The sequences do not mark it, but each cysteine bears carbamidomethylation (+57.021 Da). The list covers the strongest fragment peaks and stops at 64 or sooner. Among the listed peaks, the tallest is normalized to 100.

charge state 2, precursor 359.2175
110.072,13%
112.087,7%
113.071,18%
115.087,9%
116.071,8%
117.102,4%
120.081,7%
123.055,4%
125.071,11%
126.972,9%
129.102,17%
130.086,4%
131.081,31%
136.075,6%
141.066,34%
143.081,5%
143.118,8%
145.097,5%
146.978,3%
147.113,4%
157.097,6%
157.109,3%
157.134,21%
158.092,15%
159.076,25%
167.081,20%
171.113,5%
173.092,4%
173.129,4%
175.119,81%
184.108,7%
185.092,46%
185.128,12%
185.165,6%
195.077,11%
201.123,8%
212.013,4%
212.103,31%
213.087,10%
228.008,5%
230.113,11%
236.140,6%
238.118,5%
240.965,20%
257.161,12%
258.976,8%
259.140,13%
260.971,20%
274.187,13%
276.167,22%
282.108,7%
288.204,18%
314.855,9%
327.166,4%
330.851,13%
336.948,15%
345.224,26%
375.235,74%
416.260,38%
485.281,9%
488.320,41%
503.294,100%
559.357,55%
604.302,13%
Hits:
- GTALVTR, probability 98%
Modifications: none
Calculated monoisotopic mass: 716.4181 Da
Bonds covered: 5 of 6
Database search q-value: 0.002
Precursor neutral mass: 716.420 Da
Annotation:
mz,ion
175.119,y1
276.167,y2
375.235,y3
488.320,y4
559.357,y5
159.076,b2
230.113,b3
157.109,y1-18
158.092,y1-17
259.140,y2-17
141.066,b2-18
212.103,b3-18
131.081,a2
112.087,R-17 immonium

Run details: Source species: Synechococcus elongatus PCC 7942 = FACHB-805. The sample: strain: PCC 7942; material: cells; genotype: sucrose export strain (CscB-SPS); extract: streptavidin-enriched biotinylated proteins; comparison: ManS-APEX2 bait versus parent strain without fusion. Protease: trypsin. Analysis was carried out on Q Exactive. Fragments with a clear isotope pattern were recalculated as singly charged ions.